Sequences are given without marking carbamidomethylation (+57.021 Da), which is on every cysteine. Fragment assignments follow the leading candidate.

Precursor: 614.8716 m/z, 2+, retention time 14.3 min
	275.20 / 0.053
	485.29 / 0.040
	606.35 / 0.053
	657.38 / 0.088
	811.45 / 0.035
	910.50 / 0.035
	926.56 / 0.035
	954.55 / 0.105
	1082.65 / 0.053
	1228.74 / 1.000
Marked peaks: 657.38 b6 | 954.55 b9 +PTV | 1082.65 b10 +K | 606.35 precursor-17^2 | 1228.74 precursor
Likeliest peptide: SRVSNLPTVKK 0.90
Modifications: none; Molecular formula: C53H97N17O16; Theoretical neutral mass: 1227.7299 Da; Precursor mass error: -1.0 ppm; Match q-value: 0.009; From protein: Glutathione S-transferase A3 (Gsta3, P30115); Species: Mus musculus; Observed mass: 1227.729 Da

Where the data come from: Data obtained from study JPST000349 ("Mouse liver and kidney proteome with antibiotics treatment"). Sample from Mus musculus. Sample conditions: material: liver. Proteins were proteolysed with trypsin. The instrument in this experiment was TripleTOF 5600.